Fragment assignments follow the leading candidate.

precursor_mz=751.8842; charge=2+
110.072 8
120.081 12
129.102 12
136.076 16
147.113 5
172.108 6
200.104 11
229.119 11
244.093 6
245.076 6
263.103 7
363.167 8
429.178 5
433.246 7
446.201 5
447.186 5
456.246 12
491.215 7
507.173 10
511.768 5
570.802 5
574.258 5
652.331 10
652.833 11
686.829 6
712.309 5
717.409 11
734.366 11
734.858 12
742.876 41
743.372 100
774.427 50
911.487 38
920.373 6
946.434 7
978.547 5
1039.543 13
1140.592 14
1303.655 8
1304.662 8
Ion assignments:
433.246 y4
717.409 y7
774.427 y8
911.487 y9
456.246 y9 2+
1039.543 y10
1140.592 y11
570.802 y11 2+
1303.655 y12
652.331 y12 2+
200.104 b2
363.167 b3
511.768 y10-NH3 2+
446.201 b4-H2O
447.186 b4-NH3
574.258 b5-H2O
712.309 b6-NH3
172.108 a2
742.876 precursor-H2O 2+
743.372 precursor-NH3 2+
110.072 immonium H
120.081 immonium F
136.076 immonium Y
652.833 y12 2+ 13C
1304.662 y12 13C
Putative peptide: QAYTQHGGARPFGL, 99%
Formula: C67H99N21O19
Calculated monoisotopic mass: 1501.7426 Da
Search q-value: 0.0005
Protein: Proteasome subunit alpha (psmA, Q6M0L9)
Protein positions: 123-136
Neutral mass: 1501.754 Da
Peptide ends: one end was not made by the enzyme
Residues the ladder does not order: Q1-A2, G8-R10, P11-L14

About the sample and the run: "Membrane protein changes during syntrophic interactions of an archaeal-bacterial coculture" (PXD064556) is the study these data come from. Species listed for the study: Nitratidesulfovibrio vulgaris str. Hildenborough and Methanococcus maripaludis S2. Experimental condition: treatment: monoculture; material: whole cells; medium: CCMA medium, anaerobic, 37 °C; time: stationary phase. enzyme=trypsin. Which instrument and fragmentation? Orbitrap Exploris 480 and HCD.